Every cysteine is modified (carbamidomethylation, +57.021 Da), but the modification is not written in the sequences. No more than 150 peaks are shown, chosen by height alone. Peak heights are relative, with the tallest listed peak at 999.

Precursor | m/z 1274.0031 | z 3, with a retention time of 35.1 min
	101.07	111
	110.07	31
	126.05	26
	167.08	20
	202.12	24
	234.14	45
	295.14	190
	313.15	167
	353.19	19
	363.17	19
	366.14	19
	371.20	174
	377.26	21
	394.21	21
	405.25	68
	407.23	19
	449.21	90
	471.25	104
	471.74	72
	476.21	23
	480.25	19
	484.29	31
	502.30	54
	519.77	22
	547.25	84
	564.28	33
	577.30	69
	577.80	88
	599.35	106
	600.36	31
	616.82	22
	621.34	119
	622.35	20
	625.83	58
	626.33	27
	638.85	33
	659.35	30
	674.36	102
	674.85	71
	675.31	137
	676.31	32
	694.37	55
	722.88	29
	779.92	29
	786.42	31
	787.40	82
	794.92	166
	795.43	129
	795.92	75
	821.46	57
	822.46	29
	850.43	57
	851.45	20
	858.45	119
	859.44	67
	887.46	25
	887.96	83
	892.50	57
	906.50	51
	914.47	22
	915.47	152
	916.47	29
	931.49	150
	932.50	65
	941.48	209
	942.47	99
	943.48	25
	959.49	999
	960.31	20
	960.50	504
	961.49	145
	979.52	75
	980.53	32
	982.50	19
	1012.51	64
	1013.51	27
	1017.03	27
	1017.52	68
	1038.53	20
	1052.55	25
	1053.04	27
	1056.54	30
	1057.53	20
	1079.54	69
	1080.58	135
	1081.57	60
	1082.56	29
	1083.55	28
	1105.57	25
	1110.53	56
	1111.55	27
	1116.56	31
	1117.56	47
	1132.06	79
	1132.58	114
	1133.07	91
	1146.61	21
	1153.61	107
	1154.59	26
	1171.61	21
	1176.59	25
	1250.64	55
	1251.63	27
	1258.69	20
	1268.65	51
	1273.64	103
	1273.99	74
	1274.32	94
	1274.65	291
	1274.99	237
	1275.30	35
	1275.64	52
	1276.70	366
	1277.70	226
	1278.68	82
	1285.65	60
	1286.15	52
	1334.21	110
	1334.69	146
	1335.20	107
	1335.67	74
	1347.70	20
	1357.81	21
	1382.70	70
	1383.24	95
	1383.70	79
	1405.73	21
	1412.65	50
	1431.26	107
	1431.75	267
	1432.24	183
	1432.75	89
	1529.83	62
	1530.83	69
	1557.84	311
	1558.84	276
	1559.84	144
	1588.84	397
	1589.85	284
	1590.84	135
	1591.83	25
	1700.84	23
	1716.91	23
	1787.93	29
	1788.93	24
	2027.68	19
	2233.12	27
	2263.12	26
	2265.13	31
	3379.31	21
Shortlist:
1. RYEPIQATPPPPPLPSQYAQPSQPVTSASLHIHSK 99%
Mods: none
Formula: C173H267N47O51
Theoretical neutral mass: 3818.9744 Da
Protein's organism: Homo sapiens
Measured neutral mass: 3818.987 Da
Residues the ladder does not order: R1-E3, P4-I5, S16-Y18, P21-Q23, P24-V25, S29-L30, S34-K35
Ion assignments:
- y2+, 234.14
- y3+, 371.20
- y4+, 484.29
- y5+, 621.34
- y7+, 821.46
- y8+, 892.50
- y9+, 979.52
- y10+, 1080.58
- y12+, 1276.70
- y12++, 638.85
- y15+, 1588.84
- y15++, 794.92
- y16+, 1716.91
- y17+, 1787.93
- y20++, 1083.55
- y21+, 2263.12
- y21++, 1132.06
- y24++, 1285.65
- y25++, 1334.21
- y26++, 1382.70
- y27++, 1431.26
- b3+, 449.21
- b5+, 659.35
- b6+, 787.40
- b6++, 394.21
- b7+, 858.45
- b8+, 959.49
- b8++, 480.25
- b9+, 1056.54
- b10+, 1153.61
- b10++, 577.30
- b11+, 1250.64
- b11++, 625.83
- b12+, 1347.70
- b12++, 674.36
- b13++, 722.88
- b14+, 1557.84
- b18++, 1017.03
- b19++, 1052.55
- b20++, 1116.56
- y3-H2O+, 353.19
- y12-H2O+, 1258.69
- y13-NH3++, 694.37
- y15-NH3++, 786.42
- y16-NH3++, 850.43
- b8-H2O+, 941.48
- b8-NH3+, 942.47
- b8-H2O++, 471.25
- b9-H2O+, 1038.53
- b9-H2O++, 519.77
- b11-H2O++, 616.82
- a8+, 931.49
- parent+++, 1273.99
- internal PSQ-H2O, 295.14
- internal PSQ, 313.15
- internal QYA, 363.17
- internal PPPL, 405.25
- internal PSQY, 476.21
- internal PPPPL, 502.30
- internal PSQYA, 547.25
- internal PPPPPL, 599.35
- internal PSQYAQ, 675.31
- immonium Q, 101.07
- immonium H, 110.07
- b8-H2O++ iso1, 471.74
- b10++ iso1, 577.80
- internal PPPPPL iso1, 600.36
- y5+ iso1, 622.35
- b11++ iso1, 626.33
- internal PSQYAQ iso1, 676.31
- y7+ iso1, 822.46
- a8+ iso1, 932.50
- b8-NH3+ iso1, 943.48
- b8+ iso1, 960.50
- b8+ iso2, 961.49
- y9+ iso1, 980.53
- parent+++ iso1, 1274.32
- parent+++ iso2, 1274.65
- parent+++ iso3, 1274.99
- y12+ iso1, 1277.70
- y24++ iso1, 1286.15
- y27++ iso1, 1431.75
- y27++ iso2, 1432.24
- y27++ iso3, 1432.75
- b14+ iso1, 1558.84
- b14+ iso2, 1559.84
- y15+ iso1, 1589.85
- y17+ iso1, 1788.93

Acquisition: This one is from Homo sapiens. Conditions of this sample: run type: fraction series; strain: MHCC97H; material: cells; health: hepatocellular carcinoma; method: Q Exactive, data-dependent LC-MS/MS. For these spectra the fragmentation method was HCD.